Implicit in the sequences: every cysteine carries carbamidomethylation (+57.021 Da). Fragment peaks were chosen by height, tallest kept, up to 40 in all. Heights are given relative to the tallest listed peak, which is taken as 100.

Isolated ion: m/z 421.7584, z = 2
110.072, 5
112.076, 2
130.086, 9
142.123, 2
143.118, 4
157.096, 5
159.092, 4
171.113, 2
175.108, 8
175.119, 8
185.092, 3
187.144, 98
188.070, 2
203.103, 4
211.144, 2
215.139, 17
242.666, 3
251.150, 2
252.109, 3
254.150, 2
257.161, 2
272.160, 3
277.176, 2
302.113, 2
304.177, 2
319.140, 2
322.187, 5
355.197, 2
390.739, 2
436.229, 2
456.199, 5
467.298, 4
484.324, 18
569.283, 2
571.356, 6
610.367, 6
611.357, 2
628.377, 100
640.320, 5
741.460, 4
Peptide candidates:
  TLGSPIVR	0.99
Modified residues: none
Molecular formula: C37H67N11O11
Calculated monoisotopic mass: 841.5022 Da
Precursor error: +0.1 ppm
Intensity explained: 81%
Cleavages seen: 5 of 7
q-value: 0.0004
Observed mass: 841.502 Da
Peak identities: 143.118 = internal LG-CO; 157.096 = internal SP-CO; 171.113 = internal LG; 175.119 = y1; 185.092 = internal SP; 187.144 = a2; 211.144 = internal PI; 215.139 = b2; 242.666 = y4^2; 254.150 = b3-H2O; 257.161 = y2-NH3; 272.160 = b3; 277.176 = y5-H2O^2; 355.197 = internal LGSP; 467.298 = y4-NH3; 484.324 = y4; 571.356 = y5; 610.367 = y6-H2O; 611.357 = y6-NH3; 628.377 = y6; 741.460 = y7

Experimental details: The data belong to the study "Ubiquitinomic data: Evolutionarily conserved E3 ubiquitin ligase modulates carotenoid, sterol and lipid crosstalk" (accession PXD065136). The biological source of the sample is Phaffia rhodozyma. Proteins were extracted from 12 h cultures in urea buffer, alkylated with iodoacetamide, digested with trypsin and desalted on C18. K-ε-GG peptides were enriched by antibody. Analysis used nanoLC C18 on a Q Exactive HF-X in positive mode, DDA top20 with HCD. Sample conditions: strain: CBS 6938; genotype: wild type; material: cells; time: 12 h culture; extract: K-ε-GG ubiquitin remnant peptide enrichment. Cleavage enzyme: trypsin. Data were collected with HCD fragmentation on Q Exactive HF-X.